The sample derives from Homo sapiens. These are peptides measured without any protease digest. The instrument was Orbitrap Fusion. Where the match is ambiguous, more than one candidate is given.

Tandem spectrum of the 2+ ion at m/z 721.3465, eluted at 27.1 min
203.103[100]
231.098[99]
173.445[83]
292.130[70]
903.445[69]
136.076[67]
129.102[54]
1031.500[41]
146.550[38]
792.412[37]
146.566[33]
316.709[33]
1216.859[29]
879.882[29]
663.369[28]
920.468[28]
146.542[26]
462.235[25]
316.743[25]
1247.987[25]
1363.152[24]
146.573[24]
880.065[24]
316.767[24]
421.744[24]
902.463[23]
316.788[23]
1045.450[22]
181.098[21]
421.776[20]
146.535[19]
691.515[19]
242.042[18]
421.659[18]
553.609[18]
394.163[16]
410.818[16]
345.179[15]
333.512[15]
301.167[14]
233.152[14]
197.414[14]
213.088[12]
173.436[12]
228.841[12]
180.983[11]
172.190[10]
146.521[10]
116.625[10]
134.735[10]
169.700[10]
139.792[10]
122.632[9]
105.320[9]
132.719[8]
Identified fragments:
| m/z | ion |
|---|---|
| 136.08 | imm. Y |
| 203.10 | a2 |
| 213.09 | b2-18 |
| 231.10 | b2 |
| 233.15 | y2 |
| 345.18 | ESK internal |
| 394.16 | b3 |
| 663.37 | y6 |
| 792.41 | y7 |
| 902.46 | y8-18 |
| 903.45 | y8-17 |
| 920.47 | y8 |
| 1031.50 | y9-17 |
Candidate: TEYQQESKTNTI (high)
Modified residues: none; Calculated monoisotopic mass: 1440.6733 Da; Matched intensity: 37%; Bond coverage: 6 of 11; Protein: Protein FAM76A (FAM76A, Q8TAV0); Residues: 43-54; Organism: Homo sapiens; Observed mass: 1440.678 Da